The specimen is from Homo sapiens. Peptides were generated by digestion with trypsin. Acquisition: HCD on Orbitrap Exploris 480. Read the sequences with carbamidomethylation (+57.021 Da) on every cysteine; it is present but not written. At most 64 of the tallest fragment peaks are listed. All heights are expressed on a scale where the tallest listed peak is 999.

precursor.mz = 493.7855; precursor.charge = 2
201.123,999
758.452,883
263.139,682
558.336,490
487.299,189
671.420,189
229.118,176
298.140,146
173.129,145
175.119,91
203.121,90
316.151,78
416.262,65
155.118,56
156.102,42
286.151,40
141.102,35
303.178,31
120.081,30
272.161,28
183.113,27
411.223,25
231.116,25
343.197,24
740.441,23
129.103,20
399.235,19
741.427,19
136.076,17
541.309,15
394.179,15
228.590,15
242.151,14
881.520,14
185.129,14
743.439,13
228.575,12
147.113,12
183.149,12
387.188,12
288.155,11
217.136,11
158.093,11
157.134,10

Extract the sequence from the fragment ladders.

Given a precursor m/z of 493.7855 and a charge of 2+, the neutral mass equals 985.556 Da.

y series, read from the C-terminus, beginning at water plus a proton (19.018):
y1 175.119: +156.101 = R
y2 303.178: +128.059 = Q
y3 416.262: +113.084 = L/I
y4 487.299: +71.037 = A
y5 558.336: +71.037 = A
y6 671.420: +113.084 = L/I
y7 758.452: +87.032 = S
MH+ exceeds the last y ion by 228.11, corresponding to a gap (could be D + L/I, or E + V, or M + P, in either order)

b series | from N-terminus | start H+ (1.007):
b2 229.118: +228.111 = a gap (could be D + L/I, or E + V, or M + P, in either order)
b3 316.151: +87.033 = S

Combined: [gap 228.111]SLAALQR. These steps give only the mass of each gap. L is written for L/I.

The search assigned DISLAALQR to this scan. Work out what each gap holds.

DI weighs 228.111, for the gap of 228.111.
Whole peptide: calculated 985.556 Da, measured 985.556.

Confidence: very high
Annotated peaks:
- int LA-CO, 157.134
- y1-NH3, 158.093
- y1, 175.119
- int LA, 185.129
- a2, 201.123
- b2, 229.118
- int LQ, 242.151
- int SLA, 272.161
- y2-NH3, 286.151
- a3, 288.155
- b3-H2O, 298.140
- y2, 303.178
- b3, 316.151
- int SLAA, 343.197
- y3-NH3, 399.235
- b4-H2O, 411.223
- y3, 416.262
- y4, 487.299
- y5-NH3, 541.309
- y5, 558.336
- y6, 671.420
- y7-H2O, 740.441
- y7-NH3, 741.427
- y7, 758.452